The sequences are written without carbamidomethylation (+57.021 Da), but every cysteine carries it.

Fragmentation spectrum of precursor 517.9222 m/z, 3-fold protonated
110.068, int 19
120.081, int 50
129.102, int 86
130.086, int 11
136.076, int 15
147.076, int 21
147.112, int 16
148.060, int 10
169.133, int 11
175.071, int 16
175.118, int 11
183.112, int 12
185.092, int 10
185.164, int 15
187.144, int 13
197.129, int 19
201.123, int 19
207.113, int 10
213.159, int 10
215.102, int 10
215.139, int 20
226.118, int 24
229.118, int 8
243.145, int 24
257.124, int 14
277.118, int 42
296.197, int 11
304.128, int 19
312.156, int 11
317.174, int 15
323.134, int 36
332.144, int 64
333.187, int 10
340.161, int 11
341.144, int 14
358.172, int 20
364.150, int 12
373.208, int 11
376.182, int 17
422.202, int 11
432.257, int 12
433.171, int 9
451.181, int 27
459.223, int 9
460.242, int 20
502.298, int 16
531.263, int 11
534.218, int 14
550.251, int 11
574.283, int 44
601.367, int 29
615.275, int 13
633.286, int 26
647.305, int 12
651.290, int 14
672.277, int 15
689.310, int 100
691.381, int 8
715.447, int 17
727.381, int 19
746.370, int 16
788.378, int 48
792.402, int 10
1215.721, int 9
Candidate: SSFEVTLVDNKPSE, very high, 99%
Mods: none
Precursor error: -1.1 ppm
Intensity explained: 41%
Bonds covered: 9 of 13
Residues whose order the peaks leave open: F3-E4, T6-L7, P12-S13
Explained peaks: 689.310 is y(6) | 332.144 is y(3) | 120.081 is imm. F | 788.378 is y(7) | 574.283 is y(5) | 451.181 is b(4) | 633.286 is b(6)-H2O | 147.076 is a(2) | 358.172 is internal DNK | 460.242 is y(4) | 304.128 is b(3)-H2O | 746.370 is b(7)-H2O | 175.071 is b(2) | 672.277 is y(6)-NH3 | 364.150 is internal SFE | 550.251 is b(5) | 148.060 is y(1) | 433.171 is b(4)-H2O

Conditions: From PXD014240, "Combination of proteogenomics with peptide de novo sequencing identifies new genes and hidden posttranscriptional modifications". Source organism: Sordaria macrospora. Sample details: strain: R19027 (wild type); genotype: wild type; genome: PRJNA391581; material: mycelium; time: 7 days; medium: BMM liquid medium; method: trypsin digestion, pH 8. For digestion, trypsin was used.